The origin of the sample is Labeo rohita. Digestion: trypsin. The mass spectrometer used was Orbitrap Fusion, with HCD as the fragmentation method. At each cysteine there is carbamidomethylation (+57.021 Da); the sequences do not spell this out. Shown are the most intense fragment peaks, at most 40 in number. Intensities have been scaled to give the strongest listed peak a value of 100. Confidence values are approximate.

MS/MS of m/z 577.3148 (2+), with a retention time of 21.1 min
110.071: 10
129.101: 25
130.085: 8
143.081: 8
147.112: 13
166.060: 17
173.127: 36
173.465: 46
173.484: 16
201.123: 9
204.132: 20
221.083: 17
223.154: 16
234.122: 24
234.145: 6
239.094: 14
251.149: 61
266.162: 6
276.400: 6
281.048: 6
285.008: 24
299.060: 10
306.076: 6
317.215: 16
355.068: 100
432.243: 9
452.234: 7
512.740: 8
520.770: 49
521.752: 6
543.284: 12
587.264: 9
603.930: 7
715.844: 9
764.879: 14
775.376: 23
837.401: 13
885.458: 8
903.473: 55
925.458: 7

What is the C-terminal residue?
Residue: lysine (K).

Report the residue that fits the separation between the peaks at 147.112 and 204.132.
Difference 57.020, in line with glycine (G) (residue mass 57.021).

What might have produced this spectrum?
LHKDVEDLGK
How sure: 99%

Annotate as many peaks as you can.
110.071 Imm-H, 129.101 y1-H2O, 130.085 y1-NH3, 147.112 y1, 204.132 y2, 223.154 a2, 251.149 b2, 317.215 y3, 432.243 y4, 452.234 y8++, 520.770 y9++, 775.376 y7, 837.401 b7, 885.458 y8-H2O, 903.473 y8